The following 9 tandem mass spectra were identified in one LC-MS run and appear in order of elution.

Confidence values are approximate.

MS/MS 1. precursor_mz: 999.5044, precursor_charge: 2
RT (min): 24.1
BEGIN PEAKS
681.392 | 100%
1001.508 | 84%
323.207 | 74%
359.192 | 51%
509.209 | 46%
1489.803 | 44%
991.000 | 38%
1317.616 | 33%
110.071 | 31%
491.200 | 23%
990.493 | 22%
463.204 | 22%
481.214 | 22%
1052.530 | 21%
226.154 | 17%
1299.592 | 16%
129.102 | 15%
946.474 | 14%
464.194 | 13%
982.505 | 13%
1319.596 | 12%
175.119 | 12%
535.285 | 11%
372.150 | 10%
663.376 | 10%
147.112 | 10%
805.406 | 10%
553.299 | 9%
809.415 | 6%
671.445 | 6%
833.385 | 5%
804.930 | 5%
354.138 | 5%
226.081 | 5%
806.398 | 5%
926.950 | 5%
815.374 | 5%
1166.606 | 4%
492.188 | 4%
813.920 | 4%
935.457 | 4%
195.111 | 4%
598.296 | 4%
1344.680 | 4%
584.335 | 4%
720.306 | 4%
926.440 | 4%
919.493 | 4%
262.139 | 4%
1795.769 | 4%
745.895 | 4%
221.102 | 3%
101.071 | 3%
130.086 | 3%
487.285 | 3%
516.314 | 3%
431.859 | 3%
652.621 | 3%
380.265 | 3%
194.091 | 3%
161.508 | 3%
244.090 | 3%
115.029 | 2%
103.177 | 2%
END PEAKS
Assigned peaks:
y1 +K: 147.112
y2 +D: 262.139
y3 +P: 359.192
y4 +K: 487.285
y5 +P: 584.335
y6 +P: 681.392
y11: 1052.530
y15: 1489.803
y16²⁺ +H: 813.920
b2 +EN: 244.090
b3 +Q: 372.150
b4 +H: 509.209
b6 +PN: 720.306
b7 +L: 833.385
b8 +L: 946.474
b13: 1317.616
b18²⁺: 926.440
y1-H2O: 129.102
y1-NH3: 130.086
y6-H2O: 663.376
y16-H2O²⁺: 804.930
y16-NH3²⁺: 805.406
b2-H2O: 226.081
b3-H2O: 354.138
b4-H2O: 491.200
b4-NH3: 492.188
b7-H2O: 815.374
b13-H2O: 1299.592
a4: 481.214
parent-H2O²⁺: 990.493
parent-NH3²⁺: 991.000
int PP: 195.111
int PK: 226.154
int PPK: 323.207
int PPKPD: 535.285
imm. Q: 101.071
imm. H: 110.071
b18²⁺+i: 926.950
Shortlist:
1. ENQHPNLLGGAGEPPKPDK (confidence 0.99)
Precursor error: -1.2 ppm
Explained intensity: 75%

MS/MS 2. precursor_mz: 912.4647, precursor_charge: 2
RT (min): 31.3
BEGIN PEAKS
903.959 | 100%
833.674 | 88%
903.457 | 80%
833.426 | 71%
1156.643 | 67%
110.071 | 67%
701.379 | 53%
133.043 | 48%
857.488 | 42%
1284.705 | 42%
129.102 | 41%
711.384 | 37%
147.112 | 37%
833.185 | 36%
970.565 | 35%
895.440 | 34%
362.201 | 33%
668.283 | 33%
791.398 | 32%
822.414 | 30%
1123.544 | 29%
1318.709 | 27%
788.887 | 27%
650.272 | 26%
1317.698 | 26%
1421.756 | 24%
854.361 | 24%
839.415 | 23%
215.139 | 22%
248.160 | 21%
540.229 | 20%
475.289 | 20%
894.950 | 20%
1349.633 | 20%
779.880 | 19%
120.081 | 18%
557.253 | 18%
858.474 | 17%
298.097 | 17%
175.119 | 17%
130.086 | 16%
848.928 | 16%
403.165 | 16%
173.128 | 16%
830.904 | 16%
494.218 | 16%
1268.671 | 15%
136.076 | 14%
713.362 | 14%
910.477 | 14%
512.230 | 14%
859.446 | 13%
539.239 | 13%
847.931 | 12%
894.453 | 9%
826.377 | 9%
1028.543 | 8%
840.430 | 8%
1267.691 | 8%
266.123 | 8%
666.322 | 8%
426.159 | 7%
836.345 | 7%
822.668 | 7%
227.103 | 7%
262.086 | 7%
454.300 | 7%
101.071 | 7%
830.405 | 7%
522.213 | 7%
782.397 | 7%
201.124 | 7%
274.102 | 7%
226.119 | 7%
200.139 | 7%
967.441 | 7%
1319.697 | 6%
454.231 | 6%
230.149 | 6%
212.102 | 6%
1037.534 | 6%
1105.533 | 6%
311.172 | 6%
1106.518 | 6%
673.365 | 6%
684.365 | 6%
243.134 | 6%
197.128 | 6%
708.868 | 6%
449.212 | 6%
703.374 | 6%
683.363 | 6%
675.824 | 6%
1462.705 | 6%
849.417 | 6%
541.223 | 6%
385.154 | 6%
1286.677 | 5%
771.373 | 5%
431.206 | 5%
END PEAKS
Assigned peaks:
y1 +K: 147.112
y2 +T: 248.160
y3 +N: 362.201
y4 +I: 475.289
y6 +PE: 701.379
y7 +R: 857.488
y8 +L: 970.565
y9 +W: 1156.643
y10 +Q: 1284.705
y11 +H: 1421.756
y11²⁺: 711.384
y12²⁺ +C[+57.0215]: 791.398
y13²⁺ +L: 847.931
b2 +EL: 243.134
b3 +C[+57.0215]: 403.165
b4 +H: 540.229
b5 +Q: 668.283
b6 +W: 854.361
b7 +L: 967.441
b8 +R: 1123.544
b10 +PE: 1349.633
b11 +I: 1462.705
b12²⁺ +N: 788.887
b13²⁺ +T: 839.415
y1-H2O: 129.102
y1-NH3: 130.086
y2-H2O: 230.149
y6-H2O: 683.363
y6-NH3: 684.365
y10-NH3: 1267.691
y12-H2O²⁺: 782.397
b3-H2O: 385.154
b4-H2O: 522.213
b5-H2O: 650.272
b6-H2O: 836.345
b8-H2O: 1105.533
b8-NH3: 1106.518
b10-H2O²⁺: 666.322
b12-H2O²⁺: 779.880
b13-H2O²⁺: 830.405
b13-NH3²⁺: 830.904
a2: 215.139
a4: 512.230
parent-H2O²⁺: 903.457
parent-NH3²⁺: 903.959
int PE: 227.103
int HQ: 266.123
int C[+57.0215]H: 298.097
int PEIN: 454.231
int LC[+57.0215]HQ: 539.239
imm. Q: 101.071
imm. H: 110.071
imm. C(cam): 133.043
Shortlist:
1. ELC[+57.0215]HQWLRPEINTK (confidence 0.99)
Precursor error: +0.0 ppm
Explained intensity: 64%

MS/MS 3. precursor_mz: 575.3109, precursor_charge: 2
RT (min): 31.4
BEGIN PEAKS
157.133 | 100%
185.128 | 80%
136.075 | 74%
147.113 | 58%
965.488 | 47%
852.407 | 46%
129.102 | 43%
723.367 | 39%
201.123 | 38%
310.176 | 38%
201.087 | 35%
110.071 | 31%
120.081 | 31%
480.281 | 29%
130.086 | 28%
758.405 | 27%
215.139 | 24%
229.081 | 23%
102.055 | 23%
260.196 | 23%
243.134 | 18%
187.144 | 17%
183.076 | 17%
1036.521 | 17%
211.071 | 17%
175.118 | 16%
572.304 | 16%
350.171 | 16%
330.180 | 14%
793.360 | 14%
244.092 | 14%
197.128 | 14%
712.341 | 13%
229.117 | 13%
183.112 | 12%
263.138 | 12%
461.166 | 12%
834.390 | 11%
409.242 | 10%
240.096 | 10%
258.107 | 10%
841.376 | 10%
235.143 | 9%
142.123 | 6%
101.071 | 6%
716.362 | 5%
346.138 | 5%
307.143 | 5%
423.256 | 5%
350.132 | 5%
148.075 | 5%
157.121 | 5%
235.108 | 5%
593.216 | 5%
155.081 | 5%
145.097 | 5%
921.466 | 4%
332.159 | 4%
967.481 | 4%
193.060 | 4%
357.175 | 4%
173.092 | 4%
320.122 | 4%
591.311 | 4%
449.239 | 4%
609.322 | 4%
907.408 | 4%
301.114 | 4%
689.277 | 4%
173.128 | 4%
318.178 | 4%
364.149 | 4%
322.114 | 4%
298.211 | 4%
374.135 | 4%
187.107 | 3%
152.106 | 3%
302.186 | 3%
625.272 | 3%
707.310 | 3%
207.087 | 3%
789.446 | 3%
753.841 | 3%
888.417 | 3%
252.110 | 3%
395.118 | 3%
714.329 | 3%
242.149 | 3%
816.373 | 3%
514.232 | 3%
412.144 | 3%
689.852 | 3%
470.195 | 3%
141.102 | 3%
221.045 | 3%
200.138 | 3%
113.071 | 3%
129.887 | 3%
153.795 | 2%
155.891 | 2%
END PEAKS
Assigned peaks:
y1 +K: 147.113
y2 +I: 260.196
y3 +Y: 423.256
y4 +G: 480.281
y5 +E: 609.322
y6 +N: 723.367
y7 +E: 852.407
y8 +L: 965.488
y9 +A: 1036.521
b2 +LA: 185.128
b3 +L: 298.211
y1-H2O: 129.102
y1-NH3: 130.086
y5-H2O: 591.311
y7-H2O: 834.390
b4-H2O: 409.242
a2: 157.133
int LE-CO: 215.139
int LE: 243.134
int EN: 244.092
int NEG: 301.114
int EGY: 350.132
int LEN: 357.175
imm. E: 102.055
imm. Y: 136.075
Shortlist:
1. LALENEGYIK (confidence 0.99)
Precursor error: -0.4 ppm
Explained intensity: 52%

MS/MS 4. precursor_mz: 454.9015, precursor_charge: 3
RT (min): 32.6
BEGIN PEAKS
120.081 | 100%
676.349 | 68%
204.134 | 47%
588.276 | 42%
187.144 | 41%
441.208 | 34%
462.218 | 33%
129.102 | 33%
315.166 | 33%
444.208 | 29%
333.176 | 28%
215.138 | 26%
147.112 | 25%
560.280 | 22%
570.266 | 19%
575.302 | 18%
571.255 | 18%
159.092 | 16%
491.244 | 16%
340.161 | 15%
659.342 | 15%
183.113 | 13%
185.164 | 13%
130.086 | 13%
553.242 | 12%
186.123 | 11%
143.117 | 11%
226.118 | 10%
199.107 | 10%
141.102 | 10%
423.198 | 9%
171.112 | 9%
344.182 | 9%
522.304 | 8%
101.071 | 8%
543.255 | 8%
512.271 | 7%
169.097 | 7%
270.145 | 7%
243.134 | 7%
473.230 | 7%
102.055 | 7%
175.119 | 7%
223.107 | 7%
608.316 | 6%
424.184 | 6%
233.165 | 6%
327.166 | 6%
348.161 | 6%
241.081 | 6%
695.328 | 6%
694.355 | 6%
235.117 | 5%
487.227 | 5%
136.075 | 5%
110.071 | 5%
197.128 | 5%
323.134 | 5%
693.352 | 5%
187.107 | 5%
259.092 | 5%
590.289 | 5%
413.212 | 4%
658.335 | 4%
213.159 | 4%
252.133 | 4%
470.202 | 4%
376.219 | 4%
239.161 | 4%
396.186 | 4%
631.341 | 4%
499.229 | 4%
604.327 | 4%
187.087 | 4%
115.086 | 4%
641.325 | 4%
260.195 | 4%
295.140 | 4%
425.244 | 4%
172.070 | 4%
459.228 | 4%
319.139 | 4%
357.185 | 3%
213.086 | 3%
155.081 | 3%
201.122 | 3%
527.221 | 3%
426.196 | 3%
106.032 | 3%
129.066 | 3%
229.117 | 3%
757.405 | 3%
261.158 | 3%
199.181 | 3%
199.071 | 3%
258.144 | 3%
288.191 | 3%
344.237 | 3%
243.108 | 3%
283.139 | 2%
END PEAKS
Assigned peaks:
y1 +K: 147.112
y2 +G: 204.134
y3 +E: 333.176
y4 +E: 462.218
y5 +L: 575.302
y6 +T: 676.349
b2 +TP: 199.107
b3 +A: 270.145
b4 +G: 327.166
b5 +N: 441.208
b6 +F: 588.276
y1-H2O: 129.102
y1-NH3: 130.086
y2-H2O: 186.123
y2-NH3: 187.107
y3-H2O: 315.166
y4-H2O: 444.208
y6-H2O: 658.335
y7-H2O: 757.405
b3-H2O: 252.133
b5-H2O: 423.198
b5-NH3: 424.184
b6-H2O: 570.266
b6-NH3: 571.255
a2: 171.112
a5: 413.212
a6: 560.280
int AG-CO: 101.071
int AG: 129.066
int PA-CO: 141.102
int PA: 169.097
int GN: 172.070
int VT-H2O: 183.113
int TL-CO: 187.144
int TL-H2O: 197.128
int VT: 201.122
int TL: 215.138
int PAG: 226.118
int EE-H2O: 241.081
int AGN: 243.108
int LE: 243.134
int EE: 259.092
int GNF: 319.139
int PAGN: 340.161
int TLE: 344.182
int PAGNF: 487.227
imm. E: 102.055
imm. F: 120.081
Shortlist:
1. TPAGNFVTLEEGK (confidence 0.99)
Precursor error: -0.0 ppm
Explained intensity: 74%

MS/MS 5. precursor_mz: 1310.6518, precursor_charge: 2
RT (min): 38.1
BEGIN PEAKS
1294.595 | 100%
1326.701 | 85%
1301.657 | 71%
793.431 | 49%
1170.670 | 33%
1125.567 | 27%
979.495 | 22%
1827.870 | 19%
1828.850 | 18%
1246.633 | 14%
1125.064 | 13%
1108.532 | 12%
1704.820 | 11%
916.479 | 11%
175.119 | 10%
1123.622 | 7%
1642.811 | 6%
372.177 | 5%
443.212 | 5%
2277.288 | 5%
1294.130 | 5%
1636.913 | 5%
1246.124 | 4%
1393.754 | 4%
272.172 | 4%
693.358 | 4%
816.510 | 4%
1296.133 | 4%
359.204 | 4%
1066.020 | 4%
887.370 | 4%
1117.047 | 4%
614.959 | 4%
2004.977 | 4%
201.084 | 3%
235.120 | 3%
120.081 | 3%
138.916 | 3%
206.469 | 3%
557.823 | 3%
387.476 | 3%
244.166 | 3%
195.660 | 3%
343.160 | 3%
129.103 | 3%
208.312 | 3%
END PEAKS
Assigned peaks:
y1 +R: 175.119
y2 +P: 272.172
y3 +S: 359.204
y7: 793.431
y9 +GE: 979.495
y10 +E: 1108.532
y12 +GE: 1294.595
y16: 1704.820
y21²⁺: 1125.064
y23²⁺ +LE: 1246.124
b3 +ELE: 372.177
b4 +A: 443.212
b8: 916.479
b12: 1326.701
b17: 1827.870
b20-H2O²⁺: 1066.020
parent-H2O²⁺: 1301.657
int EA: 201.084
int PH: 235.120
imm. F: 120.081
y21²⁺+i: 1125.567
Shortlist:
1. ELEAIFGRPVVDGEEGEPHSISPR (confidence 0.90)
Precursor error: -1.5 ppm
Explained intensity: 76%

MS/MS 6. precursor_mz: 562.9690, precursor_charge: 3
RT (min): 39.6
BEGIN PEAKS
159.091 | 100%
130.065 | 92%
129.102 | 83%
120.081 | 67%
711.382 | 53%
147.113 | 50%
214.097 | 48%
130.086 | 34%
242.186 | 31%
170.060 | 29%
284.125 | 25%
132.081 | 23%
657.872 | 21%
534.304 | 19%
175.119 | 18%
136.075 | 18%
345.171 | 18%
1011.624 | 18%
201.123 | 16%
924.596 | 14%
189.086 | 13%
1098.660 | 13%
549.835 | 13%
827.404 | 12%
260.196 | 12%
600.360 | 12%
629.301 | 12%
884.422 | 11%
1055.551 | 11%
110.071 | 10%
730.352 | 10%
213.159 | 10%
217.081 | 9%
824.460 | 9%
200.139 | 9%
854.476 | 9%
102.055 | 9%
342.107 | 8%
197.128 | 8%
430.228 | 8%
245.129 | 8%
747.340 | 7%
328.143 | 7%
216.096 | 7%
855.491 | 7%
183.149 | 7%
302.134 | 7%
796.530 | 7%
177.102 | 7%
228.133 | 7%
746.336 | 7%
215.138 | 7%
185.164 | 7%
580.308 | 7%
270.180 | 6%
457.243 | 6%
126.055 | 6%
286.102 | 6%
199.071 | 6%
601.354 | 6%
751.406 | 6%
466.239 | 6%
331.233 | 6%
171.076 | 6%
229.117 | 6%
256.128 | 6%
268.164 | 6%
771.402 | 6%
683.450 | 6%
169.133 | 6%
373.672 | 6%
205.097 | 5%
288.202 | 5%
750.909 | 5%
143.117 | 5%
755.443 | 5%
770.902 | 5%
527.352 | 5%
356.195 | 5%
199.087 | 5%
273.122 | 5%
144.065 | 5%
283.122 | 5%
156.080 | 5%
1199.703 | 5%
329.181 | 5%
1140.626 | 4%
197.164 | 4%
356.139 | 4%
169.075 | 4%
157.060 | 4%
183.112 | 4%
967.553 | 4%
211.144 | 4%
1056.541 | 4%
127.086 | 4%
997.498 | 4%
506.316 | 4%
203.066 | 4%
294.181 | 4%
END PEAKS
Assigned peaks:
y1 +K: 147.113
y2 +L: 260.196
y3 +A: 331.233
y5 +PV: 527.352
y6 +R: 683.450
y7 +L: 796.530
y9 +GA: 924.596
y10 +S: 1011.624
y10²⁺: 506.316
y11 +S: 1098.660
y11²⁺: 549.835
y12 +T: 1199.703
y12²⁺: 600.360
y13²⁺ +D: 657.872
y14²⁺ +W: 750.909
b11²⁺: 629.301
b14²⁺ +VAL: 770.902
y1-H2O: 129.102
y1-NH3: 130.086
y2-H2O: 242.186
a2: 345.171
int SGA: 216.096
int PVA: 268.164
int SGAL: 329.181
imm. W: 159.091
y14²⁺+i: 751.406
b14²⁺+i: 771.402
Shortlist:
1. WWDTSSGALRPVALK (confidence 0.99)
Precursor error: -2.2 ppm
Explained intensity: 38%

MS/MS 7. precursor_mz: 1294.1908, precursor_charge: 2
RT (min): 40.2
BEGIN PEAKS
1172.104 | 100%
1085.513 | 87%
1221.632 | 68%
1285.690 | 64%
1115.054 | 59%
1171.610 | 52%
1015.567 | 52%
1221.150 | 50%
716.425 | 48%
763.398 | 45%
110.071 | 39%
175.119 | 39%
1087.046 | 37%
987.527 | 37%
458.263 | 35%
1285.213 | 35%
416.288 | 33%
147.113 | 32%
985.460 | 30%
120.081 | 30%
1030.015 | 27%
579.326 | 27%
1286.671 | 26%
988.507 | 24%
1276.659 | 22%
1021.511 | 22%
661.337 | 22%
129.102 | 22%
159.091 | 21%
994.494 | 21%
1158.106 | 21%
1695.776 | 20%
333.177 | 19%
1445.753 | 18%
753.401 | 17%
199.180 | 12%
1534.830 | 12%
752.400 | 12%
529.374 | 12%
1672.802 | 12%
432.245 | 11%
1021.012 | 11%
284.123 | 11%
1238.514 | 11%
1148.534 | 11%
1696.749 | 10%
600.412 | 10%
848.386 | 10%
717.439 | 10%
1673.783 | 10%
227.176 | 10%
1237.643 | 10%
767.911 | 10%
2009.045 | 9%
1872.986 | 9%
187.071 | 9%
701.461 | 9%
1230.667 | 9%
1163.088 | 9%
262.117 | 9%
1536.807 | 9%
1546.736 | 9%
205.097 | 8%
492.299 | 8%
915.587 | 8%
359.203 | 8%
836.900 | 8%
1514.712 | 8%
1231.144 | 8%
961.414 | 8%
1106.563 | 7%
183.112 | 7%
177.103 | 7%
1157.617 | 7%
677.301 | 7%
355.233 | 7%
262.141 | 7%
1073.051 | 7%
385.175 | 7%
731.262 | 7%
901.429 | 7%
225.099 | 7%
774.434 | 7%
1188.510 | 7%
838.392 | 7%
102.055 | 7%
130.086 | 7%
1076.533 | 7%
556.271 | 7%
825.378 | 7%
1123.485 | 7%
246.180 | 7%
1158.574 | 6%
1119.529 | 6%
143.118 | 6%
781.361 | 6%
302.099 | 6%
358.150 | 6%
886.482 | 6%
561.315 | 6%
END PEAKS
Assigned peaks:
y1 +K: 147.113
y2 +V: 246.180
y4 +GL: 416.288
y5 +L: 529.374
y6 +A: 600.412
y7 +T: 701.461
y9 +LT: 915.587
y18: 2009.045
y22²⁺: 1237.643
b2 +IL: 227.176
b3 +Q: 355.233
b4 +H: 492.299
b5 +S: 579.326
b8 +HGI: 886.482
b14: 1672.802
b14²⁺: 836.900
b17²⁺ +LTT: 994.494
b18²⁺ +A: 1030.015
b20²⁺ +LG: 1115.054
b21²⁺ +L: 1171.610
b22²⁺ +V: 1221.150
y1-H2O: 129.102
y1-NH3: 130.086
y21-H2O²⁺: 1172.104
b5-H2O: 561.315
b18-H2O²⁺: 1021.012
b18-NH3²⁺: 1021.511
b20-NH3²⁺: 1106.563
b21-NH3²⁺: 1163.088
a2: 199.180
parent-H2O²⁺: 1285.213
parent-NH3²⁺: 1285.690
imm. E: 102.055
imm. H: 110.071
Shortlist:
1. ILQHSHGIEEERQDLTTALGLVK (confidence 0.99)
Precursor error: -3.7 ppm
Explained intensity: 41%

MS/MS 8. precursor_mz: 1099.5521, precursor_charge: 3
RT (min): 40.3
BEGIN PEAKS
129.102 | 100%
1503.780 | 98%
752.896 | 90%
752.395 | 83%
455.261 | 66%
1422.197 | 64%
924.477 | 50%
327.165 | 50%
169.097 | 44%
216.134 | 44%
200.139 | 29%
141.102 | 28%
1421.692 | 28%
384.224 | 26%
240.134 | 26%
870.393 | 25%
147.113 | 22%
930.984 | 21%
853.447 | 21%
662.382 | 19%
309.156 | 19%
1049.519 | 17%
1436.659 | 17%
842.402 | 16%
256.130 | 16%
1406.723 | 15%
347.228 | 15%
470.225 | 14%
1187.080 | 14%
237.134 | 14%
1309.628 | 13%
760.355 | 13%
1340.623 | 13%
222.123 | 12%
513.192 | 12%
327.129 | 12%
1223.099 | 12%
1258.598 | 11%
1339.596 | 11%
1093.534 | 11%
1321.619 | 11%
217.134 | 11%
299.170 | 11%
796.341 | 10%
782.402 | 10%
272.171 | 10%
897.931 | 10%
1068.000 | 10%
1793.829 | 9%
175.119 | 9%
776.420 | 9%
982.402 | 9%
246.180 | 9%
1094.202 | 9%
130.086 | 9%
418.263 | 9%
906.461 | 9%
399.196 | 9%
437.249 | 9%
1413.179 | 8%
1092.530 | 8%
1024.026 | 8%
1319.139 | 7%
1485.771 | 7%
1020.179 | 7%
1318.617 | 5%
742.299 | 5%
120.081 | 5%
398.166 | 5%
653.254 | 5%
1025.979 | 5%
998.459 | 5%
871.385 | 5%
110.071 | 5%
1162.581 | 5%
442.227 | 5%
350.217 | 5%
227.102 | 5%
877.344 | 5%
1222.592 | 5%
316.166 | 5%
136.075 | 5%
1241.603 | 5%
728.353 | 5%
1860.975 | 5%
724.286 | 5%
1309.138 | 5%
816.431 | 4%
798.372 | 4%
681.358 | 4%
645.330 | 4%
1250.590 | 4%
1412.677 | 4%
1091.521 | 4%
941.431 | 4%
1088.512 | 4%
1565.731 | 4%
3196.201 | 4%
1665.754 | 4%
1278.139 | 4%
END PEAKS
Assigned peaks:
y1 +K: 147.113
y2 +V: 246.180
y3 +T: 347.228
y4 +A: 418.263
y6 +PF: 662.382
y7 +N: 776.420
y10 +SGE: 1049.519
y13 +PFL: 1406.723
y14 +P: 1503.780
y14²⁺: 752.395
y15²⁺ +K: 816.431
y18 +GTA: 1860.975
y18²⁺: 930.984
y20²⁺ +AN[+0.9840]: 1024.026
y23²⁺ +PND: 1187.080
y24²⁺ +A: 1222.592
y28²⁺: 1421.692
b2 +AP: 169.097
b3 +A: 240.134
b4 +S: 327.165
b5 +K: 455.261
b7 +PE: 681.358
b8 +T: 782.402
b9 +A: 853.447
b10 +A: 924.477
b13 +PND: 1250.590
b14 +A: 1321.619
b15 +N[+0.9840]: 1436.659
b18 +GTA: 1665.754
y1-H2O: 129.102
y1-NH3: 130.086
y28-H2O²⁺: 1412.677
y28-NH3²⁺: 1413.179
b3-H2O: 222.123
b4-H2O: 309.156
b5-H2O: 437.249
b10-H2O: 906.461
b27-H2O²⁺: 1309.138
b27-NH3²⁺: 1309.628
a2: 141.102
a4: 299.170
parent-H2O³⁺: 1093.534
int AK: 200.139
int SK: 216.134
int PE: 227.102
int PAS: 256.130
int PFA: 316.166
int PND: 327.129
int PASK: 384.224
int APND: 398.166
int SKPE: 442.227
int PETAA: 470.225
int PNDAN[+0.9840]: 513.192
imm. F: 120.081
y14²⁺+i: 752.896
y24²⁺+i: 1223.099
y28²⁺+i: 1422.197
Shortlist:
1. APASKPETAAPNDAN[+0.9840]GTAKPPFLSGENPFATVK (confidence 0.99)
Precursor error: -0.5 ppm
Explained intensity: 79%

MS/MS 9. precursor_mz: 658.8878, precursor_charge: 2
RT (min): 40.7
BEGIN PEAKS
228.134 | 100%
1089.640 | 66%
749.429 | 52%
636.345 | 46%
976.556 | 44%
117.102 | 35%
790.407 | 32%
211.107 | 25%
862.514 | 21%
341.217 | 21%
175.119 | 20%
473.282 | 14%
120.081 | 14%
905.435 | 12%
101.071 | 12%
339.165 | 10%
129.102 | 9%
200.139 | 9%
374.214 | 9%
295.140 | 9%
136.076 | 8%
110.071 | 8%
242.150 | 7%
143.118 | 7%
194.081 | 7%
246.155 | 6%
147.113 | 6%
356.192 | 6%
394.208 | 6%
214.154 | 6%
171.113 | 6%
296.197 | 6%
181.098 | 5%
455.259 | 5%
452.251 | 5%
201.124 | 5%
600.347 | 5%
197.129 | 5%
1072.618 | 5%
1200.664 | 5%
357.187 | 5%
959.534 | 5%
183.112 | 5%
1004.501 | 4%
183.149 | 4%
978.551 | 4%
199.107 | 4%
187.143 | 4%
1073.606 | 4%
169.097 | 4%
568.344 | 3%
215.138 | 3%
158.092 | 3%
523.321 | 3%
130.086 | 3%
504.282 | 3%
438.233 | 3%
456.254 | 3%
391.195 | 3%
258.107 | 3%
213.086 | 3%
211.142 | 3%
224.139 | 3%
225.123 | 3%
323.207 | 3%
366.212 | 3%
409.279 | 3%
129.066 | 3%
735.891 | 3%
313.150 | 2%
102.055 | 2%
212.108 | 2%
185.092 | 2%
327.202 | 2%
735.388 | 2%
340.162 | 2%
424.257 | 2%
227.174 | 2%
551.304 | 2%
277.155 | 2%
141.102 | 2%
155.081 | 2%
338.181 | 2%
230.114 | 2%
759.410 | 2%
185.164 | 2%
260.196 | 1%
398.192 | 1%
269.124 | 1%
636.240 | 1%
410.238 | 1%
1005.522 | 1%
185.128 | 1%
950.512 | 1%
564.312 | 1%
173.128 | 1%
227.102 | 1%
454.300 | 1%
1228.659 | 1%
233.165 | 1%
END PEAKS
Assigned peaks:
y1 +R: 175.119
y2 +A: 246.155
y3 +Q: 374.214
y4 +V: 473.282
y5 +Y: 636.345
y6 +L: 749.429
y7 +L: 862.514
y8 +N: 976.556
y9 +L: 1089.640
b2 +VQ: 228.134
b3 +L: 341.217
b4 +N: 455.259
b5 +L: 568.344
y1-NH3: 158.092
y3-NH3: 357.187
y4-NH3: 456.254
y8-NH3: 959.534
y9-NH3: 1072.618
y10-NH3: 1200.664
b2-NH3: 211.107
b3-H2O: 323.207
b4-NH3: 438.233
a2: 200.139
int QL-CO: 214.154
int LL: 227.174
int QL: 242.150
int LY: 277.155
int QLN: 356.192
int YVQ: 391.195
int LNLL: 454.300
int NLLY: 504.282
imm. Q: 101.071
imm. Y: 136.076
Shortlist:
1. VQLNLLYVQAR (confidence 0.99)
Precursor error: -0.1 ppm
Explained intensity: 64%

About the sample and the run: The sample was sourced from Homo sapiens. Sample details: run type: fraction series; strain: HCCLM3; material: cells; health: hepatocellular carcinoma; method: Q Exactive, data-dependent LC-MS/MS. Fragmentation by HCD.